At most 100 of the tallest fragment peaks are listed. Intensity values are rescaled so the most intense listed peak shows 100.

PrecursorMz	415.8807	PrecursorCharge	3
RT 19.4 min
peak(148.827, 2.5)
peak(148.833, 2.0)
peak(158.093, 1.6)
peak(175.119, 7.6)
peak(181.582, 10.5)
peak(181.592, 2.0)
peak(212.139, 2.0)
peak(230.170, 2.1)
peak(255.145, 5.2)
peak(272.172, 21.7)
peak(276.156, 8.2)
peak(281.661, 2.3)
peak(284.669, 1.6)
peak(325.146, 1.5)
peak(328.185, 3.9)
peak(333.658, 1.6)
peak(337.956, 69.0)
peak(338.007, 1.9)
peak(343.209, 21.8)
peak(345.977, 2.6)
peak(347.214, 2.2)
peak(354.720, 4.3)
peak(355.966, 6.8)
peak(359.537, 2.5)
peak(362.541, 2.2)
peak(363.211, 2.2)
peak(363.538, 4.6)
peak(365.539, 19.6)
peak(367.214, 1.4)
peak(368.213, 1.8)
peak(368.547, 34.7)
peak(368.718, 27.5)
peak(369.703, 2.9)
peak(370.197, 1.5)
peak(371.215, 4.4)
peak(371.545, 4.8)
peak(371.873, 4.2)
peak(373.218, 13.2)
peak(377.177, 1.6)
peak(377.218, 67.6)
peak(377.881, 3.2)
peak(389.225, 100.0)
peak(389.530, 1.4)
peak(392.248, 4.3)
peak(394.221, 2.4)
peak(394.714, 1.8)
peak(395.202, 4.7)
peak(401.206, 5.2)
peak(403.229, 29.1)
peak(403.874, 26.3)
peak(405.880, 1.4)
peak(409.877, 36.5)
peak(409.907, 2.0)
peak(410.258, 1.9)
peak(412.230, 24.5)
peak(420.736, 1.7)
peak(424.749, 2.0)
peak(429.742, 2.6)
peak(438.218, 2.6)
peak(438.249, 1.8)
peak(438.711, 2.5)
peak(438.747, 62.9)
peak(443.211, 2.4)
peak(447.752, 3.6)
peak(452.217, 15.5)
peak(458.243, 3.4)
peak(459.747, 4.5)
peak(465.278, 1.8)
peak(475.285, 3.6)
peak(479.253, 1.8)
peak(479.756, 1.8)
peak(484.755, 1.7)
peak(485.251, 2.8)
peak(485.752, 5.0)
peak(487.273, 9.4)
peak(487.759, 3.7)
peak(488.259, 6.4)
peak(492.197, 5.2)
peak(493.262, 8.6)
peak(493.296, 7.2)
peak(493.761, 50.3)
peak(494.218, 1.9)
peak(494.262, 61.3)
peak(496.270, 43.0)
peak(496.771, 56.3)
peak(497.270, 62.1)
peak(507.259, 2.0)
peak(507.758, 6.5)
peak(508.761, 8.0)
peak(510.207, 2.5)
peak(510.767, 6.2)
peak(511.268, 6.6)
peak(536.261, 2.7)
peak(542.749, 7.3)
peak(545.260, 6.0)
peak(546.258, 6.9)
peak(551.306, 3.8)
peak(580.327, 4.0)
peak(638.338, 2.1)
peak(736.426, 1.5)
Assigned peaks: y(1)-NH3 158.09 | y(1) 175.12 | y(2)-NH3 255.15 | y(2) 272.17 | y(5)-H3PO4^2 284.67 | y(5)-NH3^2 325.15 | y(6)-H3PO4^2 328.19 | y(5)^2 333.66 | y(3) 343.21 | b(4)^2 368.72 | y(6)^2 377.18 | b(1) 392.25 | b(5)-H3PO4^2 403.23 | precursor-H2O^3 409.88 | y(4)-H3PO4 412.23 | b(6)-H3PO4^2 438.75 | b(5)-H2O^2 443.21 | b(5)^2 452.22 | b(2)-H2O 475.29 | b(7)-H3PO4^2 487.27 | y(4)-H2O 492.20 | b(2) 493.30 | y(4) 510.21 | b(7)^2 536.26 | b(3) 580.33 | b(4) 736.43
Best candidate: (+304.21)-STSRS(+79.97)APR 0.99
Mods: a TMTpro tag on the N-terminus and phosphorylation on S5 | Formula: C41[13C]7H86N15[15N]2O19P | Error: +0.3 ppm | Backbone bonds with an ion: 7 of 7 | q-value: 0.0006 | Protein: PRE-binding protein (PF3D7_1011800, Q8IJS7) | Position in protein: 990-997 | Protein's organism: Plasmodium falciparum | Order taken from the database: none

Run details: Species: Plasmodium falciparum 3D7. Proteins were subjected to digestion with trypsin. Instrument used: Orbitrap Eclipse. Fragmentation used: CID.